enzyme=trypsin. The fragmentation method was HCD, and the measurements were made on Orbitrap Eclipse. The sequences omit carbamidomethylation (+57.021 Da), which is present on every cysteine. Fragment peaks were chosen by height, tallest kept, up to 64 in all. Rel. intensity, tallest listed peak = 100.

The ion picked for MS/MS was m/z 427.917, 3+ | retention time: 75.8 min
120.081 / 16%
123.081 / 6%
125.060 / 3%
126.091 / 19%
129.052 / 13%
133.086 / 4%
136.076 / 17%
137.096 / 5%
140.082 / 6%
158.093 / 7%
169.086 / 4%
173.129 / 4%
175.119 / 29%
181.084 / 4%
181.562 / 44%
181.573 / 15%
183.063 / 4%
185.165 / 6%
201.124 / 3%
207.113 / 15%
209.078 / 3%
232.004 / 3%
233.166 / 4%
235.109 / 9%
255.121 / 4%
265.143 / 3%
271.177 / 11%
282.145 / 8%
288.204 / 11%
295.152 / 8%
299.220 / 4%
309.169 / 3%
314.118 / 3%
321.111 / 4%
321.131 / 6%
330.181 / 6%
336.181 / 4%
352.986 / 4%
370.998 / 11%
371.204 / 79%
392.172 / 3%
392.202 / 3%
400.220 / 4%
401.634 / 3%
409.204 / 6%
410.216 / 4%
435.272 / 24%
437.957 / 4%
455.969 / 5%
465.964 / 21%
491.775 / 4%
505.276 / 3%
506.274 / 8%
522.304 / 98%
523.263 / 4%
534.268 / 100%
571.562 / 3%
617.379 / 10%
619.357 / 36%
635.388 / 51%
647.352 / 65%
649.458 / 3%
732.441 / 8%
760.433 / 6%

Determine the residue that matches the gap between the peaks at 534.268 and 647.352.
Measured gap 113.084 versus residue mass 113.084: a match to leucine or isoleucine (L/I).

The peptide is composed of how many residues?
10 amino acid residues.

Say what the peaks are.
b2-NH3 2+: 120.081
immonium Y: 136.076
y1-NH3: 158.093
internal LS-CO: 173.129
y1: 175.119
internal LS: 201.124
internal SF-CO: 207.113
internal SF: 235.109
y2-NH3: 271.177
y2: 288.204
b3: 371.204
y3: 435.272
y4-NH3: 505.276
a4: 506.274
y4: 522.304
b4: 534.268
y5-H2O: 617.379
a5: 619.357
y5: 635.388
b5: 647.352
a6: 732.441
b6: 760.433

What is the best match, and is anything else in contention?
1. RVDYLLSFLR (prob. 0.99)

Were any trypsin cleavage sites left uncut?
The number of missed sites is 1: after R1.